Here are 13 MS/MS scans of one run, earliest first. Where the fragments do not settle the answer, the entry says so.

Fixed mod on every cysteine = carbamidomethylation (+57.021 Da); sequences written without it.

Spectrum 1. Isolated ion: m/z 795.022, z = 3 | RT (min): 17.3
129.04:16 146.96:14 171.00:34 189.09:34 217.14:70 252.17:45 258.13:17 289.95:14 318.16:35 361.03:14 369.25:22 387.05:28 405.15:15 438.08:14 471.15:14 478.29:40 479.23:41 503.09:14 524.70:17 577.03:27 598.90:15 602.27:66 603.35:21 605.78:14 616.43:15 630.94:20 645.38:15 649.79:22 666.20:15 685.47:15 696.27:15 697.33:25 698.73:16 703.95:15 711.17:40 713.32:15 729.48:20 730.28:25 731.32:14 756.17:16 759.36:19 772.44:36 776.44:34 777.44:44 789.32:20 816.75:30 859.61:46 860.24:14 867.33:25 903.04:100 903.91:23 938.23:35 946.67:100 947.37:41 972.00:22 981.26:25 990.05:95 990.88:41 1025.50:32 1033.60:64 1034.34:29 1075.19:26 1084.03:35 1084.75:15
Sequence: TDTSSSSSSSSASSVSAHQPTQEK
Reliability: near certain
Lower-ranked matches: -
Peak labels:
146.96,y1
189.09,a2
217.14,b2
258.13,y2-H2O
318.16,b3
405.15,b4
602.27,y5
603.35,y5 13C
649.79,y12++
666.20,b7
685.47,y13++
713.32,y6-NH3
730.28,y6
731.32,y6 13C
772.44,y15++
789.32,prec-H2O+++
859.61,y17++
867.33,y7
903.04,y18++
946.67,y19++
990.05,y20++
1025.50,y9
1033.60,y21++
1084.03,y22++

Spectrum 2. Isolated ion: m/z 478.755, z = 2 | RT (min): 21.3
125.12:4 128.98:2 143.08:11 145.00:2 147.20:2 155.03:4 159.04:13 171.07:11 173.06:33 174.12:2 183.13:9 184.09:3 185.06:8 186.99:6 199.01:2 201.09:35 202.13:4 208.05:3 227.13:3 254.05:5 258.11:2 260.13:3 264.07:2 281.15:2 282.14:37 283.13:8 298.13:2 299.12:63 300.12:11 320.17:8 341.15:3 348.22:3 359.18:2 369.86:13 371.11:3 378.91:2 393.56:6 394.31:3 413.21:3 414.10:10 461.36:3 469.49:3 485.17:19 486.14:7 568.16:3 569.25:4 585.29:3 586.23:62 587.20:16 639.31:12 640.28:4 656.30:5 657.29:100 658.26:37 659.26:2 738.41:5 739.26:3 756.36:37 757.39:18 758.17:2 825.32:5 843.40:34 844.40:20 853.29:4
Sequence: LSVATADNR[Label:13C(6)15N(4)]
Reliability: near certain
Lower-ranked matches: -
Peak labels:
173.06,a2
183.13,b2-H2O
185.06,y1
201.09,b2
281.15,y2-H2O
282.14,b3-H2O
299.12,y2
300.12,b3
369.86,y7-H2O++
371.11,b4
414.10,y3
485.17,y4
486.14,y4 13C
568.16,y5-H2O
569.25,y5-NH3
586.23,y5
587.20,y5 13C
639.31,y6-H2O
657.29,y6
738.41,y7-H2O
756.36,y7
757.39,y7 13C
825.32,y8-H2O
843.40,y8
844.40,y8 13C

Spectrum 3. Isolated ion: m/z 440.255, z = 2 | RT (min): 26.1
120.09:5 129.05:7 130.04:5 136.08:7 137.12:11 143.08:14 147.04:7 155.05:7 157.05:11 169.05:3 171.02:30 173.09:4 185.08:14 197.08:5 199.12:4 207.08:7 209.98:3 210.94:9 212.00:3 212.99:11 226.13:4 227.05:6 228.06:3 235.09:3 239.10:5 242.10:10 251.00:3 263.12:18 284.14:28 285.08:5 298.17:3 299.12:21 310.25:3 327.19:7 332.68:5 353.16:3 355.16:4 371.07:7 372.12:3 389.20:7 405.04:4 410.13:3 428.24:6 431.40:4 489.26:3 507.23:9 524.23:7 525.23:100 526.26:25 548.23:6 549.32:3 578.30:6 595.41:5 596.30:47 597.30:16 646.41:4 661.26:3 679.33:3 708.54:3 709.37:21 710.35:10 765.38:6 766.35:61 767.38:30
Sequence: LGLAPEGSK[Label:13C(6)15N(2)]
Reliability: near certain
Lower-ranked matches: -
Peak labels:
137.12,y1-H2O
143.08,a2
155.05,y1
171.02,b2
242.10,y2
263.12,y5++
284.14,b3
299.12,y3
327.19,a4
355.16,b4
410.13,y4-H2O
428.24,y4
507.23,y5-H2O
525.23,y5
526.26,y5 13C
578.30,y6-H2O
596.30,y6
597.30,y6 13C
709.37,y7
710.35,y7 13C
766.35,y8
767.38,y8 13C

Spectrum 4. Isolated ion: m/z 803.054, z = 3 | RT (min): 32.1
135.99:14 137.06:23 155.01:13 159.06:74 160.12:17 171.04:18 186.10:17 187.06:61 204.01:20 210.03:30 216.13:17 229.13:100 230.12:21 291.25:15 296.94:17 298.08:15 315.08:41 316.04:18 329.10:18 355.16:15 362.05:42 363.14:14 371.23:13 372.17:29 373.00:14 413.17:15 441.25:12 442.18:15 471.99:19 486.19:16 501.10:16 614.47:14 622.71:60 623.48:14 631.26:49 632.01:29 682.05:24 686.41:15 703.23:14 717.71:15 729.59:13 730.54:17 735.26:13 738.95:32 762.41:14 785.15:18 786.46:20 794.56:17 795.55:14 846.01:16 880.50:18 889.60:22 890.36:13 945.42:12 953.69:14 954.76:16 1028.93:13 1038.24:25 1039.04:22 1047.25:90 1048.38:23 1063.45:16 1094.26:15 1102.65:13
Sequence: DAQGEESTINTPTGDESGEVVK[Label:13C(6)15N(2)]K[Label:13C(6)15N(2)]
Reliability: near certain
Lower-ranked matches: -
Peak labels:
155.01,y1
159.06,a2
187.06,b2
291.25,y2
315.08,b3
355.16,b4-NH3
372.17,b4
501.10,b5
622.71,b12++
631.26,y12++
682.05,y13++
738.95,y14++
762.41,y7
846.01,y16++
889.60,y17++
1047.25,y20++
1063.45,y10

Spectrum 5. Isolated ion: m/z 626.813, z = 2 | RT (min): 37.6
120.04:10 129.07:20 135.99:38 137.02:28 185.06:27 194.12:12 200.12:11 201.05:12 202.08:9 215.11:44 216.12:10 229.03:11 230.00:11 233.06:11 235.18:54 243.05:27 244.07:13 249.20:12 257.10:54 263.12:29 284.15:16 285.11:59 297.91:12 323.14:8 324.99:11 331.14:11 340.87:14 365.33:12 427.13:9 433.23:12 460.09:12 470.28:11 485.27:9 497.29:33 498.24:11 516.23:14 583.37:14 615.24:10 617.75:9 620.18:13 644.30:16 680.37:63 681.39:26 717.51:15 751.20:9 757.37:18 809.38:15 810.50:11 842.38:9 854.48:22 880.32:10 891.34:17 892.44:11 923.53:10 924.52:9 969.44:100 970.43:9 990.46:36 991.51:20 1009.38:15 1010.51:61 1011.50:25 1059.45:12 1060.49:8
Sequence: VYVEESIYDK[Label:13C(6)15N(2)]
Reliability: long shot
Lower-ranked matches: -
Peak labels:
135.99,immonium Y
235.18,a2
263.12,b2
433.23,y3
617.75,prec-H2O++
620.18,b5
891.34,y7
892.44,y7 13C
990.46,y8
991.51,y8 13C

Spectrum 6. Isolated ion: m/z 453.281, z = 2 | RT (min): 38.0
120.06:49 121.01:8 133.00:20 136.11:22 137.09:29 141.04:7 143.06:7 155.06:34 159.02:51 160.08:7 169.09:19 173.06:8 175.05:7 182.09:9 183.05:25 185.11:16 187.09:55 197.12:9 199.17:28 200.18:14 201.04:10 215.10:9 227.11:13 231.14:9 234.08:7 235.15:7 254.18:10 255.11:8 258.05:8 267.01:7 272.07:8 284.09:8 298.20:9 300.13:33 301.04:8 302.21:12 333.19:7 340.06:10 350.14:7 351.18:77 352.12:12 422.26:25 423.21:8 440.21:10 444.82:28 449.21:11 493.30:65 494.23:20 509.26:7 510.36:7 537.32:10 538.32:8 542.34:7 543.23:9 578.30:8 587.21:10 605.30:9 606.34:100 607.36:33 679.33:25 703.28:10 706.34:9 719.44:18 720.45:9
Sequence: DAIIAAPVK[Label:13C(6)15N(2)]
Reliability: near certain
Lower-ranked matches: -
Peak labels:
137.09,y1-H2O
155.06,y1
159.02,a2
169.09,b2-H2O
187.09,b2
254.18,y2
272.07,a3
300.13,b3
333.19,y3-H2O
351.18,y3
352.12,y3 13C
422.26,y4
423.21,y4 13C
493.30,y5
494.23,y5 13C
537.32,b6-H2O
606.34,y6
607.36,y6 13C
719.44,y7
720.45,y7 13C

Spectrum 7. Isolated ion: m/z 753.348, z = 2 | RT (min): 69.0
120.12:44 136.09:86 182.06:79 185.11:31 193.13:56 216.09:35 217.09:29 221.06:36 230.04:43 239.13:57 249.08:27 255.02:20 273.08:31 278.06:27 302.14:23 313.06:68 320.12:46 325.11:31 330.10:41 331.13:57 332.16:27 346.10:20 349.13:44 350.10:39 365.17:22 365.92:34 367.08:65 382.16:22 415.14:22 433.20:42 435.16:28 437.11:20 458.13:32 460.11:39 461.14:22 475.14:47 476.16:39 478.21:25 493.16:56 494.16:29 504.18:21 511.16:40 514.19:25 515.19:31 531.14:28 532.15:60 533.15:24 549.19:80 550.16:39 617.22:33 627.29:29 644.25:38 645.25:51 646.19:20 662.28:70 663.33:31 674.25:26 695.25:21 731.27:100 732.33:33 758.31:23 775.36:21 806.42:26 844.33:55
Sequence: NDTFALIGYGSQGY
Reliability: near certain
Lower-ranked matches: -
Peak labels:
120.12,immonium F
136.09,immonium Y
182.06,y1
221.06,y2-H2O
230.04,b2
239.13,y2
313.06,b3-H2O
331.13,b3
349.13,y3-H2O
367.08,y3
437.11,y4-NH3
460.11,b4-H2O
478.21,b4
511.16,y5
531.14,b5-H2O
532.15,b5-NH3
533.15,b5-NH3 13C
549.19,b5
550.16,b5 13C
644.25,b6-H2O
645.25,b6-NH3
646.19,b6-NH3 13C
662.28,b6
663.33,b6 13C
674.25,y6
731.27,y7
732.33,y7 13C
758.31,b7-NH3
775.36,b7
844.33,y8

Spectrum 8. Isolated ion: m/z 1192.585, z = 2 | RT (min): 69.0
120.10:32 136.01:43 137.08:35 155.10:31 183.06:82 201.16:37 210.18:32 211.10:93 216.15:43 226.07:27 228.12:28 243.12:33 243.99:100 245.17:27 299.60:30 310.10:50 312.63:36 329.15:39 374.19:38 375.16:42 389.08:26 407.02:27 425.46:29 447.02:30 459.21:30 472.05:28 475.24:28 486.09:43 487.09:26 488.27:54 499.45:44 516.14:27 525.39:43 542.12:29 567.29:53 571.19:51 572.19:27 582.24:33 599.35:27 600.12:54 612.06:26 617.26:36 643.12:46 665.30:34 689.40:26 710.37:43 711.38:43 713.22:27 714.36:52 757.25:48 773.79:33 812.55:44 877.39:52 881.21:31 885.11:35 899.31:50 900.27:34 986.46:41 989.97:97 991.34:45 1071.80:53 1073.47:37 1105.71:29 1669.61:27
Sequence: ENYPIVGSASNFDLYFNNAIK[Label:13C(6)15N(2)]
Reliability: very likely
Lower-ranked matches: -
Peak labels:
120.10,immonium F
136.01,immonium Y
155.10,y1
216.15,a2
226.07,b2-H2O
243.99,b2
389.08,b3-H2O
407.02,b3
486.09,b4-H2O
567.29,y5
599.35,b5-H2O
617.26,b5
714.36,y6
877.39,y7
1105.71,y9

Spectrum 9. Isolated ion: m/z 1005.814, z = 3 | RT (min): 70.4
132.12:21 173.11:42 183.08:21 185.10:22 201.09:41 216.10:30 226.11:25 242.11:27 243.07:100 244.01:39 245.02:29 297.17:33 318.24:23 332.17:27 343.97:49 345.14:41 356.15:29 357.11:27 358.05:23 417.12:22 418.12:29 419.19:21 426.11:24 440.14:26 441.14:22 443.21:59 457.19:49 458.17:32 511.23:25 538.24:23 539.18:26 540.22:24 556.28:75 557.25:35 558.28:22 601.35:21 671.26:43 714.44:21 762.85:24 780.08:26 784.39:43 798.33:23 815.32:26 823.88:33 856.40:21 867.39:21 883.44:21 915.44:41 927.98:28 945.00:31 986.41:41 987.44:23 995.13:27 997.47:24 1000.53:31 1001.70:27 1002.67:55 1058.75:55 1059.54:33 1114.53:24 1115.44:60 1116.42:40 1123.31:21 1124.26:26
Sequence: VTNQLTNEIDEISNTDIEAMLDHTYK[Label:13C(6)15N(2)]
Reliability: near certain
Lower-ranked matches: -
Peak labels:
173.11,a2
183.08,b2-H2O
201.09,b2
297.17,b3-H2O
318.24,y2
419.19,y3
426.11,b4-NH3
443.21,b4
538.24,b5-H2O or y4-H2O
539.18,b5-NH3 or y4-NH3
556.28,y4 or b5
671.26,y5
780.08,y13++
784.39,y6
823.88,y14++
883.44,b8-NH3
915.44,y7
986.41,y8
987.44,y8 13C
1058.75,y18++
1115.44,y9
1116.42,y9 13C
1123.31,y19++

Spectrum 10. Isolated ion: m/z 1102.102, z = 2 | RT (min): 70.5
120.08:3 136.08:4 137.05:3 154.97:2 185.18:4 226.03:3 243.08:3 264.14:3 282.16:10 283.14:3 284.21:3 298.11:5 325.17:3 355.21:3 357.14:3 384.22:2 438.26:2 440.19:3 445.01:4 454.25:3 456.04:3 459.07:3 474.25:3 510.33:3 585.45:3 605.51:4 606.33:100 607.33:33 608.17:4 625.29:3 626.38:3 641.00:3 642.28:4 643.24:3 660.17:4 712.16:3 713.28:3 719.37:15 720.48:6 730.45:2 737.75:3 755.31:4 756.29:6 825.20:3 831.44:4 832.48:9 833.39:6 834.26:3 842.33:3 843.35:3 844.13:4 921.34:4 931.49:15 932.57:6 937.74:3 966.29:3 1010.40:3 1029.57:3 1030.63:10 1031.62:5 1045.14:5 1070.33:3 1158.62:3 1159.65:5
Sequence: DSIENTLSNAQVVLIPAGVPR[Label:13C(6)15N(4)]
Reliability: near certain
Lower-ranked matches: -
Peak labels:
185.18,y1
264.14,y2-H2O
282.16,y2
298.11,b3-H2O
438.26,y4
606.33,y6
607.33,y6 13C
642.28,b6-H2O
660.17,b6
719.37,y7
720.48,y7 13C
755.31,b7-H2O
756.29,b7-NH3
832.48,y8
833.39,y8 13C
842.33,b8-H2O
843.35,b8-NH3
931.49,y9
932.57,y9 13C
1030.63,y10
1031.62,y10 13C
1158.62,y11

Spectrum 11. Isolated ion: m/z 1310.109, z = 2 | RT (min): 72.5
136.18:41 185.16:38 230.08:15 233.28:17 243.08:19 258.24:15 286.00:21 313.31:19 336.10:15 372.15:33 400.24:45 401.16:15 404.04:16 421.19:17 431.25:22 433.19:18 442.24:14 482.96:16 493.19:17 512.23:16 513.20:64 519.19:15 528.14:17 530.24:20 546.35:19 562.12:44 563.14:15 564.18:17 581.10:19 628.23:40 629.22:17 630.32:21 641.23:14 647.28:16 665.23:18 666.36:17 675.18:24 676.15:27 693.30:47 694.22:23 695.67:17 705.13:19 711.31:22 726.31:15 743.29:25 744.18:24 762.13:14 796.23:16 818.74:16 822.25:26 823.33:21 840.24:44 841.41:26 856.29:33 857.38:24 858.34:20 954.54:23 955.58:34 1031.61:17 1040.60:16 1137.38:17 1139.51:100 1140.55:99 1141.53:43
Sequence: EDYDGLFISNGPGDPSVLDDLSQR[Label:13C(6)15N(4)]
Reliability: near certain
Lower-ranked matches: -
Peak labels:
136.18,immonium Y
185.16,y1
313.31,y2
400.24,y3
401.16,y3 13C
513.20,y4
562.12,b5-H2O
563.14,b5-H2O 13C
628.23,y5
629.22,y5 13C
665.23,a6
675.18,b6-H2O
693.30,b6
694.22,b6 13C
726.31,y6-NH3
743.29,y6
822.25,b7-H2O
840.24,b7
841.41,b7 13C
856.29,y7
955.58,y8
1137.38,b10-NH3
1139.51,y10

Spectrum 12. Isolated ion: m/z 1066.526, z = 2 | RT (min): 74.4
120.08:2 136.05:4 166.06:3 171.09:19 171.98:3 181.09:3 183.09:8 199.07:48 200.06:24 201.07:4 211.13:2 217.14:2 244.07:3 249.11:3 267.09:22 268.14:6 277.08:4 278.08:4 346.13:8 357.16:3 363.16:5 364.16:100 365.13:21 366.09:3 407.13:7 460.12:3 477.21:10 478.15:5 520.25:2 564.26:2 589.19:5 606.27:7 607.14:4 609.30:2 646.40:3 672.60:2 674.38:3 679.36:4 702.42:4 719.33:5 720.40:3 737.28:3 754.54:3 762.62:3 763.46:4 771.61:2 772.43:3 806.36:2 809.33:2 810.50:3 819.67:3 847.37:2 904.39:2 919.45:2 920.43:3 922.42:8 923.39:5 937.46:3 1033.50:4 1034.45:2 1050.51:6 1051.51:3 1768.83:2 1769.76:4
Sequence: AQYNEIQGWDHLSLLPTF
Reliability: near certain
Lower-ranked matches: -
Peak labels:
120.08,immonium F
136.05,immonium Y
166.06,y1
183.09,b2-NH3
200.06,b2
249.11,y2-H2O
267.09,y2
363.16,b3
364.16,y3
365.13,y3 13C
460.12,b4-NH3
477.21,b4 or y4
589.19,b5-NH3
606.27,b5
607.14,b5 13C
702.42,b6-NH3
719.33,b6
772.43,y7-H2O
847.37,b7
904.39,b8
1768.83,b15

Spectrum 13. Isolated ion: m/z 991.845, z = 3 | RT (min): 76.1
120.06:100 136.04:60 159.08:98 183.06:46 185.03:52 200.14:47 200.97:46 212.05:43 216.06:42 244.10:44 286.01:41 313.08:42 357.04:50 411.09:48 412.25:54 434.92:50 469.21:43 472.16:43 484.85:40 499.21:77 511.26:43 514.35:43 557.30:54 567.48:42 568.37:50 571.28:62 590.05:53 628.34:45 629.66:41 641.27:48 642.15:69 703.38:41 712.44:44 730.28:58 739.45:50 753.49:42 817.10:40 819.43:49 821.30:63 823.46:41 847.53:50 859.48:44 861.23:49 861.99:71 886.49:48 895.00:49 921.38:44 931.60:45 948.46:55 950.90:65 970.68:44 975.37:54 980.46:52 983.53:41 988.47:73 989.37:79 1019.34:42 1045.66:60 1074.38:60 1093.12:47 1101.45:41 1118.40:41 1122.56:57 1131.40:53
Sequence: ENSSNLIQLPLFINTTEAEFAAASVQR[Label:13C(6)15N(4)]
Reliability: very likely
Lower-ranked matches: -
Peak labels:
120.06,immonium F
185.03,y1
216.06,a2
244.10,b2
313.08,y2
412.25,y3
499.21,y4
641.27,y6
712.44,y7
859.48,y8
886.49,b8
988.47,y9
1131.40,b20++

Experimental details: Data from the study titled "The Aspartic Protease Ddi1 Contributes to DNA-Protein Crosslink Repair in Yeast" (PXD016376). Sampled organism(s): Saccharomyces cerevisiae. The study asks whether the conserved aspartic protease Ddi1 helps repair DNA-protein crosslinks in budding yeast. Chromatin from yeast lacking WSS1 and DDI1, complemented with either wild-type DDI1 or the protease-dead ddi1-D220A and treated with hydroxyurea, was compared by SILAC proteomics. Experimental condition: material: chromatin fraction. Proteins were proteolysed with trypsin. The instrument was Orbitrap Fusion, and the fragmentation method was HCD. Fragment tolerance: 0.5 m/z.